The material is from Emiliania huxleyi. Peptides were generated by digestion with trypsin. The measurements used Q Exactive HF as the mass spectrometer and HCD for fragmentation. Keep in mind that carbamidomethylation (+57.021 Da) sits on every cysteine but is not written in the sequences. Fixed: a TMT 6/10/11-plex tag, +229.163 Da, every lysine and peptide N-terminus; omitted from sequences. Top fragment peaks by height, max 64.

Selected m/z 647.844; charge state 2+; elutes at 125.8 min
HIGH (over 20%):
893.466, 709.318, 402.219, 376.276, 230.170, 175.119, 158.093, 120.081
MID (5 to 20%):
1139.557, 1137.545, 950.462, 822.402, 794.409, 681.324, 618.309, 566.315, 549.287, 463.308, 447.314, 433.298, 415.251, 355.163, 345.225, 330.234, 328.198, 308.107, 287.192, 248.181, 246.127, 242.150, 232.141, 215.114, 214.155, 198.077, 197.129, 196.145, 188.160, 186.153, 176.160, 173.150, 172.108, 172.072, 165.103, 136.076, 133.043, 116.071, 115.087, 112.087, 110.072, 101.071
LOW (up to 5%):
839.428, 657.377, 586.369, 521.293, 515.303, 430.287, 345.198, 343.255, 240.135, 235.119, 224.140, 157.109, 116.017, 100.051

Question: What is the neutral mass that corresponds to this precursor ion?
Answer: Taking the proton mass 1.00728 off the m/z and then multiplying by 2 gives 1293.673 Da.

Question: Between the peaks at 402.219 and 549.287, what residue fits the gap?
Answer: Measured gap 147.068 versus residue mass 147.068: a match to phenylalanine (F).

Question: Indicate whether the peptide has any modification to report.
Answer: None.

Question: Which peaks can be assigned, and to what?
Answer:
  175.119 y1
  232.141 y2
  345.225 y3
  586.369 y5
  893.466 y7
  287.192 b1
  402.219 b2
  549.287 b3
  709.318 b4
  822.402 b5
  950.462 b6
  157.109 y1-H2O
  158.093 y1-NH3
  215.114 y2-NH3
  328.198 y3-NH3
  521.293 a3
  681.324 a4
  794.409 a5
  101.071 immonium Q
  112.087 immonium R-NH3
  120.081 immonium F
  133.043 immonium C(cam)
  230.170 cleaved tag

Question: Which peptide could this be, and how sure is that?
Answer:
1. GDFCIQIGR | confident, 99%

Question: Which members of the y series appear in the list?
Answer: y1, y2, y3, y5 and y7.